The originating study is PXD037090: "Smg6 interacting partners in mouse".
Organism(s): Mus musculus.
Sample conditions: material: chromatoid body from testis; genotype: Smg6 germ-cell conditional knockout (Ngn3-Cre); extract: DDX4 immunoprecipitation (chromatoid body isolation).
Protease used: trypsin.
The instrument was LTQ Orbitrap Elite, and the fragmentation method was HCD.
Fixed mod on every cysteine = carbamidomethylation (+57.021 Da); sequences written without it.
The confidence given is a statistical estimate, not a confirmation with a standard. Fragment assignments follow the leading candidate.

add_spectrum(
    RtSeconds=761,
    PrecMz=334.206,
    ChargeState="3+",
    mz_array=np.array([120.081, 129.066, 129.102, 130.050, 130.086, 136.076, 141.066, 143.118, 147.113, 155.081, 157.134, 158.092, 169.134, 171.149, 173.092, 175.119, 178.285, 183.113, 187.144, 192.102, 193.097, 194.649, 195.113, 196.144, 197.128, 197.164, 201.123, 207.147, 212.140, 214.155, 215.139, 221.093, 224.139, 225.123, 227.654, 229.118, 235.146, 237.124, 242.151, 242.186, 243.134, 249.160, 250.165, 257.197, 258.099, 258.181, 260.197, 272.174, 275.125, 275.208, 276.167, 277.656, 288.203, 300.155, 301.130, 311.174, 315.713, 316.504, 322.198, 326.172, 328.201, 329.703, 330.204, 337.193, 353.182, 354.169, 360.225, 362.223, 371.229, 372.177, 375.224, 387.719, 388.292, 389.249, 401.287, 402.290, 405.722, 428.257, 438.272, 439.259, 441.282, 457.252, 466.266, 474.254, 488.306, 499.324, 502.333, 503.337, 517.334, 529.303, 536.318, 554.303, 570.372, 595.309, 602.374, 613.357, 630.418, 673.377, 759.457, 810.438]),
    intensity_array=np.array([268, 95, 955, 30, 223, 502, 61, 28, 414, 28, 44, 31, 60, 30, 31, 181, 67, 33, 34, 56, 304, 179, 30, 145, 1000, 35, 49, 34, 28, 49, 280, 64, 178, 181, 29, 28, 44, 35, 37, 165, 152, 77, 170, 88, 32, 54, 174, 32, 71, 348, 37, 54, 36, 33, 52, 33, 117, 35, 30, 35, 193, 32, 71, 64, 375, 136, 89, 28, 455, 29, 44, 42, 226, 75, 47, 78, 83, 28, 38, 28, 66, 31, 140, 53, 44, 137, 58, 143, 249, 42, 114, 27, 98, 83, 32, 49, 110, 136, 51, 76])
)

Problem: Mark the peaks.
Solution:
* 129.102 = y1-H2O
* 371.229 = y6-H2O++
* 147.113 = y1
* 353.182 = b3-H2O
* 275.208 = y2
* 517.334 = y4
* 388.292 = y3
* 130.086 = y1-NH3
* 328.201 = p-H2O+++
* 225.123 = b2-NH3
* 194.649 = y3++
* 224.139 = b2-H2O
* 250.165 = y4-H2O++
* 466.266 = b4-H2O
* 499.324 = y4-H2O
* 354.169 = b3-NH3
* 315.713 = y5++
* 630.418 = y5
* 257.197 = y2-H2O
* 595.309 = b5-H2O
* 258.181 = y2-NH3
* 759.457 = y6
* 214.155 = a2
* 242.151 = b2
* 372.177 = internal ELE

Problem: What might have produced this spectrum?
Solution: QLELEIKK [very strong]

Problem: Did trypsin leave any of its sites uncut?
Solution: No cut occurred after K7, so the count is 1.

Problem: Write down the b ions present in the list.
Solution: b2.

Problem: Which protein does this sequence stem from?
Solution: Charged multivesicular body protein 2b (Chmp2b, Q8BJF9), residues 41 to 48.

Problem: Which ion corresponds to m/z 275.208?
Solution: The peak at m/z 275.208 is y2: the last 2 residues (KK), charge 1+.